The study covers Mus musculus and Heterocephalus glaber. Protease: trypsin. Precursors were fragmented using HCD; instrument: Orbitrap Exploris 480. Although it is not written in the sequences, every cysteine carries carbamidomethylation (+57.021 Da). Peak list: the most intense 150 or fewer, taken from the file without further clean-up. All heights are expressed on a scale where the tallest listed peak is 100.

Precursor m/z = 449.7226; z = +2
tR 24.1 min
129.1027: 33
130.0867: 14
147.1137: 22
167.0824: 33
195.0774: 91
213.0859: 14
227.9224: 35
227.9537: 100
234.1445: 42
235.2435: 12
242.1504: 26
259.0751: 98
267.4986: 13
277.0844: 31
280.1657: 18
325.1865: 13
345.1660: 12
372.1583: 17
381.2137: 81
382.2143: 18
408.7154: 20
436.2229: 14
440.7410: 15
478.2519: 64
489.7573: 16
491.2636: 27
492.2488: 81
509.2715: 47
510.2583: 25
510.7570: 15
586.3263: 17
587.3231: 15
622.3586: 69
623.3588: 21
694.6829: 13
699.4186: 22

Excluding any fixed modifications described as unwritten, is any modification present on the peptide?
Yes, modified as follows: oxidation on M2.

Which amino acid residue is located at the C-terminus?
K, lysine.

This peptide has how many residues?
Number of residues: 7.

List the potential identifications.
#1 EM[+15.9949]IQFSK (0.99)

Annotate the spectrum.
129.1027 (y_1-H2O) | 130.0867 (y_1-NH3) | 147.1137 (y_1) | 213.0859 (b_2-CH4SO) | 234.1445 (y_2) | 242.1504 (IQ internal) | 259.0751 (b_2-H2O) | 277.0844 (b_2) | 372.1583 (b_3-H2O) | 381.2137 (y_3) | 382.2143 (y_3 isotope) | 491.2636 (y_4-H2O) | 492.2488 (y_4-NH3) | 509.2715 (y_4) | 622.3586 (y_5) | 623.3588 (y_5 isotope)